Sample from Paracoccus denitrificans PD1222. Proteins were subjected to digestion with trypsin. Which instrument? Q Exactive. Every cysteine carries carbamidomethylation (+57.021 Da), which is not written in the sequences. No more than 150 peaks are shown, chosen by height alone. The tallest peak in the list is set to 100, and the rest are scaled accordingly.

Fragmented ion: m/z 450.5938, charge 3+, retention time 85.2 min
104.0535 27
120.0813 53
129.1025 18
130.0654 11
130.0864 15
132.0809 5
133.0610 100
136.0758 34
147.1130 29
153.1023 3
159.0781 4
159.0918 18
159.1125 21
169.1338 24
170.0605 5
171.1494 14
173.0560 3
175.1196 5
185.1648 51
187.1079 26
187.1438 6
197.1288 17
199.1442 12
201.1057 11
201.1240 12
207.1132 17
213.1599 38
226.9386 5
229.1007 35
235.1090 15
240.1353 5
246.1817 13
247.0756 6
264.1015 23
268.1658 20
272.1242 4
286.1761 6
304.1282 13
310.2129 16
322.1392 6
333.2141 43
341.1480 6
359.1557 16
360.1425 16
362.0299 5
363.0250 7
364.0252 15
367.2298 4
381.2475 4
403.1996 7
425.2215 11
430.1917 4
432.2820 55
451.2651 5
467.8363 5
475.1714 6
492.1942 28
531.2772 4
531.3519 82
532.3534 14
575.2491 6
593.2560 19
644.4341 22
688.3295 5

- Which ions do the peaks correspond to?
  y1 +K at 147.1130; y2 +V at 246.1817; y3 +S at 333.2141; y4 +V at 432.2820; y5 +V at 531.3519; y6 +I at 644.4341; b2 +YA at 235.1090; b3 +S at 322.1392; b6 +VGD at 593.2560; y1-H2O at 129.1025; y1-NH3 at 130.0864; b3-H2O at 304.1282; b4-H2O at 403.1996; b6-H2O at 575.2491; b7-H2O at 688.3295; a2 at 207.1132; internal VVS-H2O at 268.1658; internal VGD at 272.1242; internal VVS at 286.1761; internal SVGD at 359.1557; imm Y at 136.0758; y5 isotope at 532.3534

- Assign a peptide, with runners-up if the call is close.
  YASVGDIIVVSVK
ID confidence: high, 99%
Alternatives: none

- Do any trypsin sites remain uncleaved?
  No site was missed.

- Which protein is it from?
  Large ribosomal subunit protein uL14 (rplN, A1B037), residues 32 to 44.